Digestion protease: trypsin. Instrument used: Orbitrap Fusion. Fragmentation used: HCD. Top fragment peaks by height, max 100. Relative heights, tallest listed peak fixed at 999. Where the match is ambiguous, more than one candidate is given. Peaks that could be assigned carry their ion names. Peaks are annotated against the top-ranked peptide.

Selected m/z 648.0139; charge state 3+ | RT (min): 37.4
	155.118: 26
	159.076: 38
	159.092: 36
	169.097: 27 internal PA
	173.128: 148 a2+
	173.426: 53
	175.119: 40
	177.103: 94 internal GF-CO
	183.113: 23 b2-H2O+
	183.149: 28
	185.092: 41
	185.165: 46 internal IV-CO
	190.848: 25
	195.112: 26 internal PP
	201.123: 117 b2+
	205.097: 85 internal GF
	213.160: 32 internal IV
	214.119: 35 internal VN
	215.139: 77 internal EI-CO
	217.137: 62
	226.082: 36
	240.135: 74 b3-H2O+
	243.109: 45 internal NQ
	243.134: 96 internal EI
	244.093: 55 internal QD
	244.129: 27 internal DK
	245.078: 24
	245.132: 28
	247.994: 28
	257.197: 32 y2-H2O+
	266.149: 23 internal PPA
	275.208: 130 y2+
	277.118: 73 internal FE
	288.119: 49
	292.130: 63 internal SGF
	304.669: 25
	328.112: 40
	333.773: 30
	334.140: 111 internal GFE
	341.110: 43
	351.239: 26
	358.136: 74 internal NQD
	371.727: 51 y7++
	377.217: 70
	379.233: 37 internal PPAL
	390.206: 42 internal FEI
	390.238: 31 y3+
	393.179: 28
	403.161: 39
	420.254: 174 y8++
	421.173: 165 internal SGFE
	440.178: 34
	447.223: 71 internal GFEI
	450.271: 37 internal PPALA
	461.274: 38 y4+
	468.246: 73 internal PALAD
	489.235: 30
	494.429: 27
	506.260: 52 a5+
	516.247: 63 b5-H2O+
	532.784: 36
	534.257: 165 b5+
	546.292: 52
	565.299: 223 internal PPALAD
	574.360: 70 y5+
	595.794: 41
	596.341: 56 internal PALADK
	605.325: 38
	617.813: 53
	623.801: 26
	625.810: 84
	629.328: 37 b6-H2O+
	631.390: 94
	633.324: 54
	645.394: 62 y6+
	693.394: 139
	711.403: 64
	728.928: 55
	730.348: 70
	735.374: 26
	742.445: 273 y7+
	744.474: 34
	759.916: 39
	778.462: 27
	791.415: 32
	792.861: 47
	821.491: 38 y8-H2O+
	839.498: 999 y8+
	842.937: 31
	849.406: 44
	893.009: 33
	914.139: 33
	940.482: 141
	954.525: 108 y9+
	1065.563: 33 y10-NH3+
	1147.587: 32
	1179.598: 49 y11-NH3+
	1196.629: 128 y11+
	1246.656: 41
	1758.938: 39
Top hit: LSGFEIVNQDPPALADKK (confidence 0.99)
Elemental formula: C87H140N22O28
Monoisotopic mass: 1941.0207 Da
Share of listed intensity explained: 67%
Residues whose order the peaks leave open: L1-S2, G3-E5, I6-V7, N8-Q9